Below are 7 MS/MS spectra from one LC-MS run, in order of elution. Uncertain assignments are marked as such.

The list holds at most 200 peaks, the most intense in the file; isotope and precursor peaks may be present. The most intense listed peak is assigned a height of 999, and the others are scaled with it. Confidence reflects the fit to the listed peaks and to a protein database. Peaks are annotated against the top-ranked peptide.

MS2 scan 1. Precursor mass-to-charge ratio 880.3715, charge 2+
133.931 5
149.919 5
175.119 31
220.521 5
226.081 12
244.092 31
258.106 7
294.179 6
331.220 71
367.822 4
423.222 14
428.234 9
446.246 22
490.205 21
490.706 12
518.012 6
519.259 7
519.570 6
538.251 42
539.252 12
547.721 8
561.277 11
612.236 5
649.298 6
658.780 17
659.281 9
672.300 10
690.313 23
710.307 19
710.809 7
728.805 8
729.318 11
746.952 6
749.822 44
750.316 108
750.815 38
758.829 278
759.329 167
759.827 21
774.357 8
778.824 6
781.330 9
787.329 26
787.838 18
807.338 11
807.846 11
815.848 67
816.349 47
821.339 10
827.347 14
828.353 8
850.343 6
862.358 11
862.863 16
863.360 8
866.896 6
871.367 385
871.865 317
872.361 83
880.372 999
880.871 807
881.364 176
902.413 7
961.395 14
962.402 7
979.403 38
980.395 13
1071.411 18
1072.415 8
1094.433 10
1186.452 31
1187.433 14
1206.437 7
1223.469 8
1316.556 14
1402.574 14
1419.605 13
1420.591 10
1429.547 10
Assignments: 175.119 [y1]; 331.220 [y2]; 446.246 [y3]; 561.277 [y4]; 690.313 [y5]; 979.403 [y8]; 490.205 [y8^2+]; 1094.433 [y9]; 547.721 [y9^2+]; 1223.469 [y10]; 612.236 [y10^2+]; 1419.605 [y12]; 710.307 [y12^2+]; 758.829 [y13^2+]; 815.848 [y14^2+]; 244.092 [b2]; 781.330 [b7]; 428.234 [y3-H2O]; 672.300 [y5-H2O]; 787.329 [y6-H2O]; 961.395 [y8-H2O]; 1206.437 [y10-NH3]; 1402.574 [y12-NH3]; 749.822 [y13-H2O^2+]; 750.316 [y13-NH3^2+]; 807.338 [y14-NH3^2+]; 226.081 [b2-H2O]; 519.259 [b5-H2O]; 850.343 [b8-H2O]; 871.367 [precursor-H2O^2+]; 880.372 [precursor^2+]; 294.179 [internal-PPV]; 423.222 [internal-PPVE]; 538.251 [internal-PPVED]; 490.706 [y8^2+ M+1]; 539.252 [internal-PPVED M+1]; 710.809 [y12^2+ M+1]; 750.815 [y13-NH3^2+ M+1]; 759.329 [y13^2+ M+1]; 759.827 [y13^2+ M+2]; 807.846 [y14-NH3^2+ M+1]; 816.349 [y14^2+ M+1]; 871.865 [precursor-H2O^2+ M+1]; 872.361 [precursor-H2O^2+ M+2]; 880.871 [precursor^2+ M+1]; 881.364 [precursor^2+ M+2]; 962.402 [y8-H2O M+1]
Peptide call: ENPPVEDSSDEDDRR
Conf.: 0.99
Could also be: none in contention

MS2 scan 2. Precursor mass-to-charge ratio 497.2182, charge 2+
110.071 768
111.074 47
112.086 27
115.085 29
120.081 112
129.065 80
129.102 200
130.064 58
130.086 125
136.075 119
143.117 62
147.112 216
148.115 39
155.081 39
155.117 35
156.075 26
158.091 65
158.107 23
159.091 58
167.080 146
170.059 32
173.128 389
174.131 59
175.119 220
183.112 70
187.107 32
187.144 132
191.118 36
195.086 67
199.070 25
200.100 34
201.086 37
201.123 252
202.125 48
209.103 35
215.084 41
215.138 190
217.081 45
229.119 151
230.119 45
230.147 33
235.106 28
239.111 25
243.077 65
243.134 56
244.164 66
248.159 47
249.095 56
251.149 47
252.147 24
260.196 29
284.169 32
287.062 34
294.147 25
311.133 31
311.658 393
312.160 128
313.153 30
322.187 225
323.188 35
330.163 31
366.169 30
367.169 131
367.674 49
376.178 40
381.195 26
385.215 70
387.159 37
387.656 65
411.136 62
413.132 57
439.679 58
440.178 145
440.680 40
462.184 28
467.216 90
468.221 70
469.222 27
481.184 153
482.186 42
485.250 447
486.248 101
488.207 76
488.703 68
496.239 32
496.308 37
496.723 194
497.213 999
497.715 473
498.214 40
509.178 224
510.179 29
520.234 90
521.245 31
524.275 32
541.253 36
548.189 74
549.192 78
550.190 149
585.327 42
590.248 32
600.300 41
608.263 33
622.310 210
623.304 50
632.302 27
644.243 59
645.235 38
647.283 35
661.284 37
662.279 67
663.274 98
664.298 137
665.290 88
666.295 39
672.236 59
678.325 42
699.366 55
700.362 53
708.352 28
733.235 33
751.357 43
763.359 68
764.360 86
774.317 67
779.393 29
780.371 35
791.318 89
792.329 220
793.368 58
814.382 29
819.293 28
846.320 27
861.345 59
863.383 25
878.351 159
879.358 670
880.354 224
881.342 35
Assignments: none made
Peptide call: unassigned

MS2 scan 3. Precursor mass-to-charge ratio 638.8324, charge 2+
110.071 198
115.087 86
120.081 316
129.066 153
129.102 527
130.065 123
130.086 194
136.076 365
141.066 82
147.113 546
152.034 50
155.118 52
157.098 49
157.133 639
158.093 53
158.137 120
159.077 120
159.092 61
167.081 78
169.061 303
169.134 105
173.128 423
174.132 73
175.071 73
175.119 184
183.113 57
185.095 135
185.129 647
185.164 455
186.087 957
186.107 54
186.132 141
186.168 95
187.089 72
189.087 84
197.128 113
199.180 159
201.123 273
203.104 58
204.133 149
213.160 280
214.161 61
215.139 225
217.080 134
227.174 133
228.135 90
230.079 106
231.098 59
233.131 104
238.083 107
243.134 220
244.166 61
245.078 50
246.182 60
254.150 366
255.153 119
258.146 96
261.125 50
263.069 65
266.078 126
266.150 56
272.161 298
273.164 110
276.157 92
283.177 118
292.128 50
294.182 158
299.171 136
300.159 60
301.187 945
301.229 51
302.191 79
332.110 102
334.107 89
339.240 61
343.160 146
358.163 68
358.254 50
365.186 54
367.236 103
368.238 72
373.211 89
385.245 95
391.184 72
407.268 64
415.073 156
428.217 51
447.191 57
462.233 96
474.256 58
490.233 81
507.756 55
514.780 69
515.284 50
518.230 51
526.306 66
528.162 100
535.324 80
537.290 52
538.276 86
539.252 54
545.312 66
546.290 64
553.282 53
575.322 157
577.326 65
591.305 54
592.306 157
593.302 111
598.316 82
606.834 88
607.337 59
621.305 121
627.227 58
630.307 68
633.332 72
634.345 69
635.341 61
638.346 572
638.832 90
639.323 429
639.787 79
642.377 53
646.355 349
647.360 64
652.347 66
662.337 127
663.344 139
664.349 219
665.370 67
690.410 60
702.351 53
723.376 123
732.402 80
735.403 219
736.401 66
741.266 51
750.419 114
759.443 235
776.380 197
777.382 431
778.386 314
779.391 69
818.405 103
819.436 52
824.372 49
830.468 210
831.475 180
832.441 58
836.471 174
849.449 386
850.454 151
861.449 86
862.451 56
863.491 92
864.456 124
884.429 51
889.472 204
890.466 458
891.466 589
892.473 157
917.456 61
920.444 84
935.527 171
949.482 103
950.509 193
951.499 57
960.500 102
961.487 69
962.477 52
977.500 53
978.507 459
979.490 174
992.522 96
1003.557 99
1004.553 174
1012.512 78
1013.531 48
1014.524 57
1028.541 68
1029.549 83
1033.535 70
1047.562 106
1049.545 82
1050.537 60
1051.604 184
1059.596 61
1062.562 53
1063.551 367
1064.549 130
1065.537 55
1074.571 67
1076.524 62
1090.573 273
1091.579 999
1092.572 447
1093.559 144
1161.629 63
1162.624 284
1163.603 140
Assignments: 147.113 [y1]; 294.182 [y2]; 407.268 [y3]; 535.324 [y4]; 735.403 [y6]; 849.449 [y7]; 1091.579 [y9]; 546.290 [y9^2+]; 186.087 [b2]; 299.171 [b3]; 428.217 [b4]; 129.102 [y1-H2O]; 130.086 [y1-NH3]; 646.355 [y5-H2O]; 537.290 [y9-H2O^2+]; 169.061 [b2-NH3]; 158.093 [a2]; 638.832 [precursor^2+]; 120.081 [imm F]; 647.360 [y5-H2O M+1]; 736.401 [y6 M+1]; 850.454 [y7 M+1]
Peptide call: GQLENAEQLFK
Conf.: 0.85
Could also be: other - 0.15

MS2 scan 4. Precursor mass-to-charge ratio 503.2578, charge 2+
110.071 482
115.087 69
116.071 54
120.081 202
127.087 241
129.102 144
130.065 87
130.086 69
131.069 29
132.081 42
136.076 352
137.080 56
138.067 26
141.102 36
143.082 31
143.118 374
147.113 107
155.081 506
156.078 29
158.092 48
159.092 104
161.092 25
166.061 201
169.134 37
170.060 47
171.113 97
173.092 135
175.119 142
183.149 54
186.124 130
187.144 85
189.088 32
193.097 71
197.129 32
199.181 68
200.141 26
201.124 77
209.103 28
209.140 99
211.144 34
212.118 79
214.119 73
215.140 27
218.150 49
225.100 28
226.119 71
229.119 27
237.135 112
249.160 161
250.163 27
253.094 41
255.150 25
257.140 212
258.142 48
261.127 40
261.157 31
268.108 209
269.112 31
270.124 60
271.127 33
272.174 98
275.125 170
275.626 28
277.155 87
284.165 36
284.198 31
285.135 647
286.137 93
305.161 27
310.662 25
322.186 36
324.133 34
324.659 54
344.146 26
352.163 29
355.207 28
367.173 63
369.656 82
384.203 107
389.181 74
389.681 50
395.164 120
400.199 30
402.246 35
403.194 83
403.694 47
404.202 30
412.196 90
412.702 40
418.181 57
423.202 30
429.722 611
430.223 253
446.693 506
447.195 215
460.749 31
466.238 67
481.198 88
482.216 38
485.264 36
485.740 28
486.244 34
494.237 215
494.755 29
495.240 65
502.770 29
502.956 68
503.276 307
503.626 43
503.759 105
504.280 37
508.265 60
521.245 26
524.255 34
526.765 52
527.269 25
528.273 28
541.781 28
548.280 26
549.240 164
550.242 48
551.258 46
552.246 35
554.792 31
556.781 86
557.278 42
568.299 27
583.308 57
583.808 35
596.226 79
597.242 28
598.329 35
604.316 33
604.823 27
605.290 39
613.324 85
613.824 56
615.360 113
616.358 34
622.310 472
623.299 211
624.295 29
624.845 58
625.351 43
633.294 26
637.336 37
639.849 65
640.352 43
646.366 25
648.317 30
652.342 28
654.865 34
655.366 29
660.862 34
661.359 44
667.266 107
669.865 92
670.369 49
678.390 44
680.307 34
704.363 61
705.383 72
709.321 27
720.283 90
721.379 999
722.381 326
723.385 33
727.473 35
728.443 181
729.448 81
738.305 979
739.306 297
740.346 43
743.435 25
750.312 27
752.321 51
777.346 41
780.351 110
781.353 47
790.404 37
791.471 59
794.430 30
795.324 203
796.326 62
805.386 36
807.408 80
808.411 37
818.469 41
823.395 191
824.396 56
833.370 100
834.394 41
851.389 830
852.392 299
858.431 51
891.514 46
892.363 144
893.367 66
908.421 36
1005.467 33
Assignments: 147.113 [y1]; 218.150 [y2]; 622.310 [y5]; 721.379 [y6]; 858.431 [y7]; 429.722 [y7^2+]; 285.135 [b2]; 384.203 [b3]; 129.102 [y1-H2O]; 130.086 [y1-NH3]; 201.124 [y2-NH3]; 225.100 [y4-NH3^2+]; 605.290 [y5-NH3]; 704.363 [y6-NH3]; 257.140 [a2]; 110.071 [imm H]; 120.081 [imm F]; 258.142 [a2 M+1]; 286.137 [b2 M+1]; 430.223 [y7^2+ M+1]; 722.381 [y6 M+1]; 723.385 [y6 M+2]
Peptide call: FHVRC[+45.9877]VAK
Conf.: 0.65
Could also be: other - 0.35

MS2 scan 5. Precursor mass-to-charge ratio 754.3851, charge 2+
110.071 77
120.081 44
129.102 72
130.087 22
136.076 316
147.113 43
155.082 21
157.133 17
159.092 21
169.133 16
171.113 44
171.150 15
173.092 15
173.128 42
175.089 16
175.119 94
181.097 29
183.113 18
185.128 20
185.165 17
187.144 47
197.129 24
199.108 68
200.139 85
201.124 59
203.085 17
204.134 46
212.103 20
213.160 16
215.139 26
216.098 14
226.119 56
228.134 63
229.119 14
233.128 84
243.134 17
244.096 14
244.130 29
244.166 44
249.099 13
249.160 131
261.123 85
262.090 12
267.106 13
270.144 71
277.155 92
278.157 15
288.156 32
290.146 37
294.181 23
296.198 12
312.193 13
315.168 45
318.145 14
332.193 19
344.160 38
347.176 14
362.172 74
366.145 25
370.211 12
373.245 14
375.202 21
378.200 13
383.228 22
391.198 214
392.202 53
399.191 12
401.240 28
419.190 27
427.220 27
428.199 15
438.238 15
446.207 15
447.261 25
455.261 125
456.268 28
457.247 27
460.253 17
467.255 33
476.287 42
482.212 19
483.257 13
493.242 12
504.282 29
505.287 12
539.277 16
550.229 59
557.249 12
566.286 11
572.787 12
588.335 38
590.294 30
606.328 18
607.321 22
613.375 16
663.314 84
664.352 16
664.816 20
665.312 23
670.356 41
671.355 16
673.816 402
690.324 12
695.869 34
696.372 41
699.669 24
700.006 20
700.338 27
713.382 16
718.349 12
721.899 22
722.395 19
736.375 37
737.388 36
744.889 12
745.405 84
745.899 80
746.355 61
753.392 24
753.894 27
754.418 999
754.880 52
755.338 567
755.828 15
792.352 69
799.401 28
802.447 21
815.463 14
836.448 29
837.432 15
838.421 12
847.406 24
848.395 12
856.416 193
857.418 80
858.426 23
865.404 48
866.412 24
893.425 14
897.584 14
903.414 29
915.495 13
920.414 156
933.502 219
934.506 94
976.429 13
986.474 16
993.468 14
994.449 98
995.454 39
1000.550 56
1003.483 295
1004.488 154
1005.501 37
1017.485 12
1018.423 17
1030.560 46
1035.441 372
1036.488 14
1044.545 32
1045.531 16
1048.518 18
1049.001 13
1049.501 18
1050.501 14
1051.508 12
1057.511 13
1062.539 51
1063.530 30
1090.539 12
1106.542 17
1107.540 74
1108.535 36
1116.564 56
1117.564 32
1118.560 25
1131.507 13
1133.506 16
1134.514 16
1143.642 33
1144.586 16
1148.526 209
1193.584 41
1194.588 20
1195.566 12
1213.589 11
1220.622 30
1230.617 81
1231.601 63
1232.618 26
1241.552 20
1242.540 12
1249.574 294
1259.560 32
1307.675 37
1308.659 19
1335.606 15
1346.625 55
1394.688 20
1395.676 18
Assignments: 147.113 [y1]; 244.166 [y2]; 455.261 [y4]; 670.356 [y6]; 799.401 [y7]; 856.416 [y8]; 1003.483 [y9]; 1116.564 [y10]; 1230.617 [y11]; 277.155 [b2]; 391.198 [b3]; 504.282 [b4]; 129.102 [y1-H2O]; 130.087 [y1-NH3]; 438.238 [y4-NH3]; 493.242 [y9-H2O^2+]; 1213.589 [y11-NH3]; 249.160 [a2]; 476.287 [a4]; 375.202 [internal-NIF]; 120.081 [imm F]; 136.076 [imm Y]; 278.157 [b2 M+1]; 392.202 [b3 M+1]; 456.268 [y4 M+1]; 505.287 [b4 M+1]; 671.355 [y6 M+1]; 857.418 [y8 M+1]; 858.426 [y8 M+2]; 1004.488 [y9 M+1]; 1117.564 [y10 M+1]; 1118.560 [y10 M+2]
Peptide call: YLNIFGESQPNPK as its M+1 isotope
Conf.: 0.90
Could also be: none in contention
Looks chimeric with: YPTIDQELMEDR, 2+, precursor 755.35. Ions: 175.119 [y1]; 261.123 [b2]; 290.146 [y2]; 362.172 [b3]; 419.190 [y3]; 550.229 [y4]; 663.314 [y5]; 792.352 [y6]; 920.414 [y7]; 1035.441 [y8]; 1148.526 [y9]; 1249.574 [y10]; 1346.625 [y11]

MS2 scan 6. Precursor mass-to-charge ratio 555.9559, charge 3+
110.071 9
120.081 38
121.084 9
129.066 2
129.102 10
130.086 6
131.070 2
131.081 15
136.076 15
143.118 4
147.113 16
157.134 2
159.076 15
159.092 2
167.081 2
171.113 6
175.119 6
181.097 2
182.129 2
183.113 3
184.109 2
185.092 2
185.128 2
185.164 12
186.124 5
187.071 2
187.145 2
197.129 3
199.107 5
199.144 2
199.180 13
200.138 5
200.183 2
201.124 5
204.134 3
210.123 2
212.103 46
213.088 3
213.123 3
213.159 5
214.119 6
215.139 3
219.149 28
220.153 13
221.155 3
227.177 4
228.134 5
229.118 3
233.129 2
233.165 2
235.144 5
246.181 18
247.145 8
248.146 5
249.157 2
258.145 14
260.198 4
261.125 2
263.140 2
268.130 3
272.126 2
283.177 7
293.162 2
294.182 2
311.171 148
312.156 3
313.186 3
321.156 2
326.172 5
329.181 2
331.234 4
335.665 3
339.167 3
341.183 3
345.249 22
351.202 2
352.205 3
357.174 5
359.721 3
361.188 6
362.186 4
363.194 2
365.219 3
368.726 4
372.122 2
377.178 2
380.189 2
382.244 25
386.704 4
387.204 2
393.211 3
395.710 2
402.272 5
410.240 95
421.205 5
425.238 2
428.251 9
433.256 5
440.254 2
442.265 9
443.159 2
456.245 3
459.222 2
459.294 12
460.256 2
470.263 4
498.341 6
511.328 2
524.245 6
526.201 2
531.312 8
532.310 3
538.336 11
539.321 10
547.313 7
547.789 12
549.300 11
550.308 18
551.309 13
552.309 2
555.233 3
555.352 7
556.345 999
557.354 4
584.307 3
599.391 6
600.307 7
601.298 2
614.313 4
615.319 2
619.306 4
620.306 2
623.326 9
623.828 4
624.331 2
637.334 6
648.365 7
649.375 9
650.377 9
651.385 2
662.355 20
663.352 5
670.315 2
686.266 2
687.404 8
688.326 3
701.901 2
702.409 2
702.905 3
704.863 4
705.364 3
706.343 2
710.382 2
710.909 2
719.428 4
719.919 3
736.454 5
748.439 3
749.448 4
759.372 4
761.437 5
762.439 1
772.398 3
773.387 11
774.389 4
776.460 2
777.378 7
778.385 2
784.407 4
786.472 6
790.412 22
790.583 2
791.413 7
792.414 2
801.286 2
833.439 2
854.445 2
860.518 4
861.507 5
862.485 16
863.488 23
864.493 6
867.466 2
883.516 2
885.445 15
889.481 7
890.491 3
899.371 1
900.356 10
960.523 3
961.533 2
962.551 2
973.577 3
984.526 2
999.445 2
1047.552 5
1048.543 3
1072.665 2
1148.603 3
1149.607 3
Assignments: 147.113 [y1]; 260.198 [y2]; 331.234 [y3]; 402.272 [y4]; 531.312 [y5]; 662.355 [y6]; 790.412 [y7]; 395.710 [y7^2+]; 889.481 [y8]; 960.523 [y9]; 1047.552 [y10]; 1148.603 [y11]; 623.326 [y12^2+]; 704.863 [y13^2+]; 159.076 [b2]; 258.145 [b3]; 421.205 [b4]; 619.306 [b6]; 706.343 [b7]; 777.378 [b8]; 129.102 [y1-H2O]; 130.086 [y1-NH3]; 772.398 [y7-H2O]; 773.387 [y7-NH3]; 386.704 [y7-H2O^2+]; 601.298 [b6-H2O]; 688.326 [b7-H2O]; 759.372 [b8-H2O]; 131.081 [a2]; 393.211 [a4]; 136.076 [imm Y]; 387.204 [y7-H2O^2+ M+1]; 532.310 [y5 M+1]; 620.306 [b6 M+1]; 623.828 [y12^2+ M+1]; 624.331 [y12^2+ M+2]; 663.352 [y6 M+1]; 705.364 [y13^2+ M+1]; 774.389 [y7-NH3 M+1]; 778.385 [b8 M+1]; 791.413 [y7 M+1]; 792.414 [y7 M+2]; 890.491 [y8 M+1]; 961.533 [y9 M+1]; 1149.607 [y11 M+1]
Peptide call: SAVYPTSAVQMEAALK
Conf.: 0.99
Could also be: none in contention

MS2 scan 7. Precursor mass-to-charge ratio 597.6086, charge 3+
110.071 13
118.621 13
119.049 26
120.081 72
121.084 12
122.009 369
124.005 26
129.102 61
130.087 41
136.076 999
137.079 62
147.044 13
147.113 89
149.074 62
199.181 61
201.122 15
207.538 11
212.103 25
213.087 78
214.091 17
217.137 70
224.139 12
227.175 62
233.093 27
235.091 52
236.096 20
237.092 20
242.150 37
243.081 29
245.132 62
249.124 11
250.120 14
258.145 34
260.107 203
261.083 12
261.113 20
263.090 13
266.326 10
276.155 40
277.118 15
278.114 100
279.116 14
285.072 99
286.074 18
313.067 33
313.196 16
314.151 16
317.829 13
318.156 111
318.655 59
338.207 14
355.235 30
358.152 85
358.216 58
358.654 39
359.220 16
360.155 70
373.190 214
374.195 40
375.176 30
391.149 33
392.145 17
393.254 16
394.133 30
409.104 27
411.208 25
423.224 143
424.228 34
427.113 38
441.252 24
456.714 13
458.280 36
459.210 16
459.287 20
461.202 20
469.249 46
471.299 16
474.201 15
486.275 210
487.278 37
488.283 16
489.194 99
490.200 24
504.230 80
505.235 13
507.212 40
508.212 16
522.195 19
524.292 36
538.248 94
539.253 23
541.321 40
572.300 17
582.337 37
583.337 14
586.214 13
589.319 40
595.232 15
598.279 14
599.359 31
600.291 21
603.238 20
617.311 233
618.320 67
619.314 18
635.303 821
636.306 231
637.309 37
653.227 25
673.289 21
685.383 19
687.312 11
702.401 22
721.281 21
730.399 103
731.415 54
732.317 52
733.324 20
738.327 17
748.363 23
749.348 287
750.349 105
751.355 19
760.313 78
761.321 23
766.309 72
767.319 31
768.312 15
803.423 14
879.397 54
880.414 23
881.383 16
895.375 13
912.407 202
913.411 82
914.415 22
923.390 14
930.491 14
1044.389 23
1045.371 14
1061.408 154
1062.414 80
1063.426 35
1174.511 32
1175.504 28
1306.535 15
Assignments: 147.113 [y1]; 276.155 [y2]; 423.224 [y3]; 538.248 [y4]; 635.303 [y5]; 318.156 [y5^2+]; 749.348 [y6]; 375.176 [y6^2+]; 912.407 [y7]; 456.714 [y7^2+]; 1061.408 [y8]; 260.107 [b2]; 373.190 [b3]; 486.275 [b4]; 617.311 [b5]; 730.399 [b6]; 879.397 [b7]; 129.102 [y1-H2O]; 130.087 [y1-NH3]; 258.145 [y2-H2O]; 732.317 [y6-NH3]; 895.375 [y7-NH3]; 1044.389 [y8-NH3]; 243.081 [b2-NH3]; 469.249 [b4-NH3]; 600.291 [b5-NH3]; 458.280 [a4]; 589.319 [a5]; 702.401 [a6]; 199.181 [internal-LI-CO]; 212.103 [internal-NP]; 213.087 [internal-PD]; 217.137 [internal-IM-CO]; 227.175 [internal-LI]; 235.091 [internal-LC[+45.9877]-CO]; 242.150 [internal-QL]; 245.132 [internal-IM]; 249.124 [internal-FE-CO]; 250.120 [internal-YN-CO]; 263.090 [internal-LC[+45.9877]]; 277.118 [internal-FE]; 278.114 [internal-YN]; 285.072 [internal-C[+45.9877]Y-CO]; 313.067 [internal-C[+45.9877]Y]; 355.235 [internal-QLI]; 358.216 [internal-LIM]; 360.155 [internal-PDF]; 392.145 [internal-DFE]; 427.113 [internal-C[+45.9877]YN]; 471.299 [internal-LIML]; 474.201 [internal-NPDF]; 507.212 [internal-IMLC[+45.9877]]; 120.081 [imm F]; 136.076 [imm Y]; 121.084 [imm F M+1]; 137.079 [imm Y M+1]; 214.091 [internal-PD M+1]; 236.096 [internal-LC[+45.9877]-CO M+1]; 261.113 [b2 M+1]; 279.116 [internal-YN M+1]; 286.074 [internal-C[+45.9877]Y-CO M+1]; 318.655 [y5^2+ M+1]; 359.220 [internal-LIM M+1]; 374.195 [b3 M+1]; 424.228 [y3 M+1]; 459.287 [a4 M+1]; 487.278 [b4 M+1]; 488.283 [b4 M+2]; 508.212 [internal-IMLC[+45.9877] M+1]; 539.253 [y4 M+1]; 618.320 [b5 M+1]; 636.306 [y5 M+1]; 637.309 [y5 M+2]; 733.324 [y6-NH3 M+1]; 750.349 [y6 M+1]; 751.355 [y6 M+2]; 913.411 [y7 M+1]; 914.415 [y7 M+2]; 1062.414 [y8 M+1]; 1063.426 [y8 M+2]
Peptide call: MQLIMLC[+45.9877]YNPDFEK
Conf.: 0.99
Could also be: none in contention

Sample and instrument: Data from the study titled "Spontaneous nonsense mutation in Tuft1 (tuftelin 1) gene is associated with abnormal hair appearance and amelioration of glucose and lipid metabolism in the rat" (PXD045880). In terms of species, the sample is from Rattus norvegicus. The sample: strain: BXH6 recombinant inbred; material: liver; genotype: wild type. The enzyme used for digestion was trypsin. Instrument: Orbitrap Exploris 480; fragmentation: HCD.